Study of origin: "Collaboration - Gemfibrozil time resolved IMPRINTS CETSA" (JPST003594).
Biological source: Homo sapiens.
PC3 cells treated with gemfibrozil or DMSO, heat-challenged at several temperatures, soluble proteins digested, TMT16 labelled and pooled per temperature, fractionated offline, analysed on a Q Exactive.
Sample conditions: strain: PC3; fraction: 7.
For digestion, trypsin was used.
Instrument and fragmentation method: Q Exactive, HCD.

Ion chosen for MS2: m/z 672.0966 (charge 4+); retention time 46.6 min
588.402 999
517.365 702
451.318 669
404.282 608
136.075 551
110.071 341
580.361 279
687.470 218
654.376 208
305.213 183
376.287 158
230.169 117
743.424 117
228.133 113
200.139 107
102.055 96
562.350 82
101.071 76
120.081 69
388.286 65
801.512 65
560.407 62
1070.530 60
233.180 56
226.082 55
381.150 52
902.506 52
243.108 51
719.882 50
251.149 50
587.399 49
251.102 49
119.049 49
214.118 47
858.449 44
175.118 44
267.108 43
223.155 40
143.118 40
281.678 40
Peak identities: [(451.318, "y1 +K[TMTpro]"), (580.361, "y2 +E"), (743.424, "y3 +Y"), (858.449, "y4 +D"), (404.282, "b1 +[TMTpro]-V"), (517.365, "b2 +L"), (588.402, "b3 +A"), (687.470, "b4 +V"), (801.512, "b5 +N"), (719.882, "b10++"), (562.350, "y2-H2O"), (281.678, "y2-H2O++"), (1070.530, "y6-CH4SO"), (376.287, "a1"), (560.407, "a3"), (214.118, "int VN"), (223.155, "int HL-CO"), (243.108, "int NQ"), (251.149, "int HL"), (267.108, "int EH"), (381.150, "int NEH"), (101.071, "imm(Q)"), (102.055, "imm(E)"), (110.071, "imm(H)"), (136.075, "imm(Y)"), (305.213, "cleaved tag")]
Hits:
1. [TMTpro]-VLAVNQENEHLM[Oxidation]EDYEK[TMTpro] 99%
Monoisotopic mass: 2684.3613 Da; Precursor mass error: -1.5 ppm; Backbone bonds with an ion: 10 of 16; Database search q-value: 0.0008; Protein: Alpha-actinin-4 (ACTN4, O43707); Measured neutral mass: 2684.357 Da